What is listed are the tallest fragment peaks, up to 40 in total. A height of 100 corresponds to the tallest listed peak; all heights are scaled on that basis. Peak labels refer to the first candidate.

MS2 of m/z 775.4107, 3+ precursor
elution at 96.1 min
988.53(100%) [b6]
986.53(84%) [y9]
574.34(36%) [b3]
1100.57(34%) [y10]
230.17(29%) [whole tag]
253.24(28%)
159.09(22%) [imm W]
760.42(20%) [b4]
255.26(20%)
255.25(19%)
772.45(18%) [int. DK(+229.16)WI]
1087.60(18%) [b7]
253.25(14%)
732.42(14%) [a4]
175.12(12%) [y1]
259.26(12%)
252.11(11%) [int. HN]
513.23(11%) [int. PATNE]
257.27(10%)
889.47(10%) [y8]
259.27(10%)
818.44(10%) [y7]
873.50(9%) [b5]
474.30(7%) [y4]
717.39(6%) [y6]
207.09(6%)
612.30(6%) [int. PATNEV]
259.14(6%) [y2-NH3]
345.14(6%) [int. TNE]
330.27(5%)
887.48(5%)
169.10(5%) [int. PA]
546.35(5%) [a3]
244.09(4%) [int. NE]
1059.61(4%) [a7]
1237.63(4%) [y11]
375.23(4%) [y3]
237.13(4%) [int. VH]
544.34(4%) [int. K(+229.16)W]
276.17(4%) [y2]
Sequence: TDK(+229.16)WIDVHNPATNEVVTR (almost certain, 99%)
Elemental formula: C99[13C]4H163N28[15N]O32
Calculated monoisotopic mass: 2323.2123 Da
Error: -0.9 ppm
Share of listed intensity explained: 80%
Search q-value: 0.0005

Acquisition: Sample from Mytilus galloprovincialis. The sample: material: oocytes; multiplexed conditions: seawater control, DMSO 1.5 M, ethylene glycol 1.5 M, each cryoprotectant with flash freezing or monitored slow freezing; fraction: 3. Protease used: trypsin. The instrument in this experiment was LTQ Orbitrap Elite.